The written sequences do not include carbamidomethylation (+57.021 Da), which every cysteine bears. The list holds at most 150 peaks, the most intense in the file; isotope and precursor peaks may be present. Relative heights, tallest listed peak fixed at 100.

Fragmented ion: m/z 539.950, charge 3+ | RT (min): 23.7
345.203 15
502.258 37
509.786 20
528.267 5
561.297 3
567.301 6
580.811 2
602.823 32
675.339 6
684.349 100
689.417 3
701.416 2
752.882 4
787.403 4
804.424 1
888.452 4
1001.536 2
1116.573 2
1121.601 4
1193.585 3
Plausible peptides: {"LHYADLTDASSLRR": 0.90}
Mods: none | Theoretical neutral mass: 1616.8271 Da | Intensity explained: 93% | Cleavages seen: 7 of 13 | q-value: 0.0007 | Species: Arabidopsis thaliana | Measured neutral mass: 1616.828 Da | Order not fixed by the main ion series: L6-T7, A9-R14
Matched peaks:
345.203: y6(2+)
502.258: y13(3+)
509.786: y9(2+)
567.301: y10(2+)
602.823: y11(2+)
675.339: y12-H2O(2+)
684.349: y12(2+)
689.417: y6
752.882: y13(2+)
787.403: y7-NH3
804.424: y7
888.452: y8-NH3
1001.536: y9-NH3
1116.573: y10-NH3

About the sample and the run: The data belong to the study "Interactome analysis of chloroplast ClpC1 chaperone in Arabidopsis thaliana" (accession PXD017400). Sample from Arabidopsis thaliana. Proteins were digested with trypsin. Spectrometer: Q Exactive.